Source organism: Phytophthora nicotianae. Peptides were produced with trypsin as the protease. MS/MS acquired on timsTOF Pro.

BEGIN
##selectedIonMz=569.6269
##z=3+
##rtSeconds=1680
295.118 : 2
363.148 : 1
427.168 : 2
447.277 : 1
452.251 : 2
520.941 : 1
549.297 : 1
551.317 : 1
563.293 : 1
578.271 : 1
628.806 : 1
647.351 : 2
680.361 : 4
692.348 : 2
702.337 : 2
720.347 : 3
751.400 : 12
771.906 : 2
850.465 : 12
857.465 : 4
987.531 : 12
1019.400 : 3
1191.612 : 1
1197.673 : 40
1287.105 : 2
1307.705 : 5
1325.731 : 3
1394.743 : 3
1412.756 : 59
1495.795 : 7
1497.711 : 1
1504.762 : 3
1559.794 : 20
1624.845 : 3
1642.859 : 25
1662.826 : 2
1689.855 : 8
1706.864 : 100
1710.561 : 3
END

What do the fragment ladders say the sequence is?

From precursor m/z 569.6269 and charge 3+, the neutral mass comes to 1705.859 Da.

Beginning at water plus a proton (19.018), read the y ions from the C-terminus:
y? 452.251: +433.233 = a gap (residues unknown)
y? 551.317: +99.066 = V
y? 680.361: +129.044 = E
y? 751.400: +71.039 = A
y? 850.465: +99.065 = V
y? 987.531: +137.066 = H
y? 1197.673: +210.142 = a gap (could be L/I + P, in either order)
y? 1325.731: +128.058 = Q
y? 1412.756: +87.025 = S
y? 1559.794: +147.038 = M(+15.99)
Subtracting the last y ion from MH+: 147.07 = F

Putting the steps together: FM[+15.9949]SQ[gap 210.142]HVAEV[gap 433.233]. This is not a full sequence.

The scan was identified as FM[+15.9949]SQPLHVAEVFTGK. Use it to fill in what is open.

210.142 Da is PL, whose residues add up to 210.137.
433.233 Da is FTGK, whose residues add up to 433.233.
The peptide's calculated mass is 1705.850 Da.

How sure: 0.99
Peak annotations: 1706.86 = parent, 1412.76 = y13, 1197.67 = y11, 1559.79 = y14, 987.53 = y9, 751.40 = y7, 850.47 = y8, 1495.80 = y14-CH4SO, 1307.71 = y12-H2O, 680.36 = y6, 1394.74 = y13-H2O, 1325.73 = y12, 720.35 = b6, 647.35 = int PLHVAE, 452.25 = y4, 702.34 = b6-H2O, 692.35 = a6, 551.32 = y5, 1191.61 = b11-CH4SO